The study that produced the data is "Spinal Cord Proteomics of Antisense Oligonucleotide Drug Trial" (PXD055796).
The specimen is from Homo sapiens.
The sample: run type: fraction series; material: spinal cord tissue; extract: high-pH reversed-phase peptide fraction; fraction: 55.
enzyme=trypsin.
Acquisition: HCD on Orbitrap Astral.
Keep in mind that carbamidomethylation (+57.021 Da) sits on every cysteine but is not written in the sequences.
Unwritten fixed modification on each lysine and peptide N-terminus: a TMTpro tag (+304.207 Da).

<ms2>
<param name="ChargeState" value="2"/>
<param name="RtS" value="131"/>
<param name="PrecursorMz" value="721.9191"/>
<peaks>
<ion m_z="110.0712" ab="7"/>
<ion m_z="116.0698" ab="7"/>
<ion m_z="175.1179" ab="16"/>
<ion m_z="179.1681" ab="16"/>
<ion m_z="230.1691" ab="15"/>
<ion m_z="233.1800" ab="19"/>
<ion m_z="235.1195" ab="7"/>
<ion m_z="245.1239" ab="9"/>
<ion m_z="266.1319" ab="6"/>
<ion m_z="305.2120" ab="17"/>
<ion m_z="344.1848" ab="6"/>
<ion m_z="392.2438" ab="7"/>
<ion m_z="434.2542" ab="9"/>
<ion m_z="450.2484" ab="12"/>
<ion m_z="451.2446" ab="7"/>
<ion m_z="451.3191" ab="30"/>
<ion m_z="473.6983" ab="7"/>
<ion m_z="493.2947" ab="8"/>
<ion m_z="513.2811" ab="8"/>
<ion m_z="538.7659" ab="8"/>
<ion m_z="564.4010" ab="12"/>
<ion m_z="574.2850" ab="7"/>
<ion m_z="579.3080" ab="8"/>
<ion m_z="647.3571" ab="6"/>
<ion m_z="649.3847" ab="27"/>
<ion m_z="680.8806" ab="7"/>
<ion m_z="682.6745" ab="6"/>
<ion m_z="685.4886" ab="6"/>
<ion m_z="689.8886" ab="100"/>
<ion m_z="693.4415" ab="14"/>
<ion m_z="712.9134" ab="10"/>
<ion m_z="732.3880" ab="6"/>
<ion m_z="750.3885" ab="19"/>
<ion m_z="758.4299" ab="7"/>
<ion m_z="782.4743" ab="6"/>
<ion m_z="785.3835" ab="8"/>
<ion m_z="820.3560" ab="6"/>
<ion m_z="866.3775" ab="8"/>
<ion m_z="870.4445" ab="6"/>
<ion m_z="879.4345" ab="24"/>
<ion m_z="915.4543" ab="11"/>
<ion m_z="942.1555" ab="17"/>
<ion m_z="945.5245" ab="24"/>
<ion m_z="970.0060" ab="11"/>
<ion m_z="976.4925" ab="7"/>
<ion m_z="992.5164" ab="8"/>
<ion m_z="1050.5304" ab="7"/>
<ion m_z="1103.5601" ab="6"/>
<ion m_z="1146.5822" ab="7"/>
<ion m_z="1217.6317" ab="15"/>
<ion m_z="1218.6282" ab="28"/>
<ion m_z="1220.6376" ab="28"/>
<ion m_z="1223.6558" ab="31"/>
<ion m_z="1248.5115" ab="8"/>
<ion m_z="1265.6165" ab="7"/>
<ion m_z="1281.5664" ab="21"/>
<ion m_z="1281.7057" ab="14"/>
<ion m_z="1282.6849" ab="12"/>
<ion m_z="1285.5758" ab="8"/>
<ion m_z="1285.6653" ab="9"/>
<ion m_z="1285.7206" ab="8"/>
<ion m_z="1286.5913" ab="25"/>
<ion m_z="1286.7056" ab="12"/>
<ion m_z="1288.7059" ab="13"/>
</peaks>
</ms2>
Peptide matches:
#1 STQEEIK (95%)
Calculated mass: 1441.8274 Da | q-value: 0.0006 | Precursor neutral mass: 1441.824 Da | Specificity: one end was not made by the enzyme | Residues the ladder does not order: Q3-E4
Interpreted peaks:
y1: 451.3191
y2: 564.4010
y3: 693.4415
b1: 392.2438
b2: 493.2947
b4: 750.3885
b5: 879.4345
b6: 992.5164
b4-H2O: 732.3880
precursor-H2O²⁺: 712.9134
intact tag: 305.2120